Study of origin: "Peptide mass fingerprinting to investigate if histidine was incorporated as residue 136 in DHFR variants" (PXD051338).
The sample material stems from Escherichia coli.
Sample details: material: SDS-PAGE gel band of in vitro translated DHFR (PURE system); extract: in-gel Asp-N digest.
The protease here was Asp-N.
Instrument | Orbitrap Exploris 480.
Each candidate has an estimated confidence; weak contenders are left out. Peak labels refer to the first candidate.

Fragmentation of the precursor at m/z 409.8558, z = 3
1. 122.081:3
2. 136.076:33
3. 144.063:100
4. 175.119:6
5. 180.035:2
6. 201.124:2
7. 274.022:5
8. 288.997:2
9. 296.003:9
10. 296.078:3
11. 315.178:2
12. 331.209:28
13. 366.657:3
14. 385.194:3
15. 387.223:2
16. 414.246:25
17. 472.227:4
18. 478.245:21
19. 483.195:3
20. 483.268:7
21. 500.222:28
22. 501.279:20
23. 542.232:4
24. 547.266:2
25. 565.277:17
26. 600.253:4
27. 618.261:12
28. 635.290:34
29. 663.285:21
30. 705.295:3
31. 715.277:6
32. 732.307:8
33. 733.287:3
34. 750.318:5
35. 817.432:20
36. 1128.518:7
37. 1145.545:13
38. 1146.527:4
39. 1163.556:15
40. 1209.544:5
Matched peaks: [(175.119, "y1"), (331.209, "y3"), (478.245, "y4"), (565.277, "y5"), (500.222, "b5"), (663.285, "b6"), (750.318, "b7"), (414.246, "y4-CH4SO"), (501.279, "y5-CH4SO"), (547.266, "y5-H2O"), (483.195, "b5-NH3"), (732.307, "b7-H2O"), (733.287, "b7-NH3"), (366.657, "b7-H2O++"), (472.227, "a5"), (635.290, "a6"), (385.194, "int GRGN"), (136.076, "imm. Y")]
ID: DGRGNYSM[+15.9949]GVR, probability 99%
Mods: oxidation on M8; Chemical formula: C48H78N18O18S; Mass error: -0.5 ppm; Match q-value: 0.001; Source protein: Large ribosomal subunit protein uL5 (rplE, P62401); Organism: Escherichia coli; Neutral mass: 1226.546 Da